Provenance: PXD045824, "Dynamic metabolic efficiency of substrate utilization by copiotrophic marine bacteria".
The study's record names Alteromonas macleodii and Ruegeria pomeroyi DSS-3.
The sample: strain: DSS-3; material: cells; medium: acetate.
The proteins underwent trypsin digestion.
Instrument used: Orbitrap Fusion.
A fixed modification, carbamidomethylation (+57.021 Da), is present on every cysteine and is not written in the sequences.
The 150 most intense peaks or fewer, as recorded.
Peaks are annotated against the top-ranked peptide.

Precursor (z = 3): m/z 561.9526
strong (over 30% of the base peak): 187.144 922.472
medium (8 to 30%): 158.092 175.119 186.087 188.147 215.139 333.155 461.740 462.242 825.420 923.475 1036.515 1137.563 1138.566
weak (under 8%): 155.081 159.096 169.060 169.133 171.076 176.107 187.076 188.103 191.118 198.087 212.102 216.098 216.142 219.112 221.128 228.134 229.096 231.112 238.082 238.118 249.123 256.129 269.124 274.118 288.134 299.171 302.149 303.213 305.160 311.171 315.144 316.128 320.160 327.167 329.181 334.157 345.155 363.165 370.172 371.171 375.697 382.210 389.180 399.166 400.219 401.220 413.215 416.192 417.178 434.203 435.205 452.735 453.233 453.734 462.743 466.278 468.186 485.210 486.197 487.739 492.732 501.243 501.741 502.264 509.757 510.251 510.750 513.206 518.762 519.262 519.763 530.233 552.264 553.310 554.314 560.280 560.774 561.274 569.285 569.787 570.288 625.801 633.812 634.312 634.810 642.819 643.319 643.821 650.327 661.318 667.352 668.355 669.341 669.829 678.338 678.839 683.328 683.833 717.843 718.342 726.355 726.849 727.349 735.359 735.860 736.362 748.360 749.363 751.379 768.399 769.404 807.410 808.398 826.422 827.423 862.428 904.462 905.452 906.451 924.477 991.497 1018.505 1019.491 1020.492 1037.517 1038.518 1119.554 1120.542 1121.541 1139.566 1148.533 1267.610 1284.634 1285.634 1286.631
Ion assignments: 175.119 is y1, 303.213 is y2, 466.278 is y3, 553.310 is y4, 667.352 is y5, 768.399 is y6, 825.420 is y7, 413.215 is y7++, 922.472 is y8, 461.740 is y8++, 1036.515 is y9, 518.762 is y9++, 1137.563 is y10, 569.285 is y10++, 1284.634 is y11, 642.819 is y11++, 678.338 is y12++, 735.359 is y13++, 215.139 is b2, 329.181 is b3, 400.219 is b4, 158.092 is y1-NH3, 650.327 is y5-NH3, 751.379 is y6-NH3, 375.697 is y6-H2O++, 807.410 is y7-H2O, 808.398 is y7-NH3, 904.462 is y8-H2O, 905.452 is y8-NH3, 452.735 is y8-H2O++, 1018.505 is y9-H2O, 1019.491 is y9-NH3, 509.757 is y9-H2O++, 510.251 is y9-NH3++, 1119.554 is y10-H2O, 1120.542 is y10-NH3, 560.280 is y10-H2O++, 1267.610 is y11-NH3, 633.812 is y11-H2O++, 669.829 is y12-NH3++, 726.355 is y13-H2O++, 726.849 is y13-NH3++, 311.171 is b3-H2O, 382.210 is b4-H2O, 187.144 is a2, 155.081 is internal-PG, 186.087 is internal-NA, 188.103 is internal-TN-CO, 191.118 is internal-AF-CO, 198.087 is internal-TN-H2O, 212.102 is internal-NP, 216.098 is internal-TN, 219.112 is internal-AF, 221.128 is internal-FT-CO, 228.134 is internal-LN, 231.112 is internal-FT-H2O, 238.118 is internal-PGT-H2O, 249.123 is internal-FT, 256.129 is internal-PGT, 269.124 is internal-NPG, 299.171 is internal-LNA, 302.149 is internal-AFT-H2O, 320.160 is internal-AFT, 333.155 is internal-NAF, 345.155 is internal-FTN-H2O, 363.165 is internal-FTN, 370.172 is internal-TNPG, 434.203 is internal-NAFT, 159.096 is y1-NH3 isotope, 188.147 is a2 isotope, 216.142 is b2 isotope, 334.157 is internal-NAF isotope, 435.205 is internal-NAFT isotope, 453.233 is y8-H2O++ isotope, 453.734 is y8-H2O++ 2nd isotope, 462.242 is y8++ isotope, 462.743 is y8++ 2nd isotope, 510.750 is y9-NH3++ isotope, 519.262 is y9++ isotope, 519.763 is y9++ 2nd isotope, 554.314 is y4 isotope, 569.787 is y10++ isotope, 570.288 is y10++ 2nd isotope, 634.312 is y11-H2O++ isotope, 634.810 is y11-H2O++ 2nd isotope, 643.319 is y11++ isotope, 643.821 is y11++ 2nd isotope, 668.355 is y5 isotope, 678.839 is y12++ isotope, 727.349 is y13-NH3++ isotope, 735.860 is y13++ isotope, 736.362 is y13++ 2nd isotope, 769.404 is y6 isotope, 826.422 is y7 isotope, 827.423 is y7 2nd isotope, 906.451 is y8-NH3 isotope, 923.475 is y8 isotope, 924.477 is y8 2nd isotope, 1020.492 is y9-NH3 isotope, 1037.517 is y9 isotope, 1038.518 is y9 2nd isotope, 1121.541 is y10-NH3 isotope, 1138.566 is y10 isotope, 1139.566 is y10 2nd isotope, 1285.634 is y11 isotope, 1286.631 is y11 2nd isotope
Assignment: TLNAFTNPGTNSYKR
Certainty: confident
Also possible: none found
PTMs: none; Chemical formula: C73H114N22O24; Cleavages seen: 13 of 14; Source protein: Glutamine synthetase (glnA, Q5LR37); Residues: 307-321; Taxon: Ruegeria pomeroyi